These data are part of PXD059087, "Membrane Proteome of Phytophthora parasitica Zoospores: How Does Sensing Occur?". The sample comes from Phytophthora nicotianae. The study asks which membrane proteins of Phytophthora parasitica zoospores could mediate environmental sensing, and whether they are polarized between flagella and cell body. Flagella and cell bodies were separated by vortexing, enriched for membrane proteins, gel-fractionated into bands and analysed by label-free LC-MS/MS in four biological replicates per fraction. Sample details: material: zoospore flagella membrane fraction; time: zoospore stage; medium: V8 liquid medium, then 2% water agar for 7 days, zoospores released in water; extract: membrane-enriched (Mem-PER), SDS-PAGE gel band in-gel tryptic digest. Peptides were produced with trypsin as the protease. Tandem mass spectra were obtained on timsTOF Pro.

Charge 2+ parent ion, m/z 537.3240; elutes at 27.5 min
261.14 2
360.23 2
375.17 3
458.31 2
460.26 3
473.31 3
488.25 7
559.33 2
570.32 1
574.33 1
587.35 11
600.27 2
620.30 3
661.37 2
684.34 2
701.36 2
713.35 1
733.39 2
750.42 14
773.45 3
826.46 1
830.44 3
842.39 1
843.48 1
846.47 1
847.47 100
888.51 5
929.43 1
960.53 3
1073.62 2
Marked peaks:
y3 +VNK	360.23
y4 +L	473.31
y5 +N	587.35
y6 +Y	750.42
y7 +P	847.47
y8 +L	960.53
y5-NH3	570.32
y6-NH3	733.39
y7-NH3	830.44
PYN internal	375.17
LPYN internal	488.25
PYNLVN internal	701.36
Putative peptide: LLPYNLVNK (very strong, 99%)
Modifications: none
Chemical formula: C51H84N12O13
Theoretical neutral mass: 1072.6281 Da
Mass error: +5.0 ppm
Explained intensity: 81%
Bonds covered: 6 of 8
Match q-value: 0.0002
Precursor neutral mass: 1072.633 Da
Stretches of unproven order: V7-K9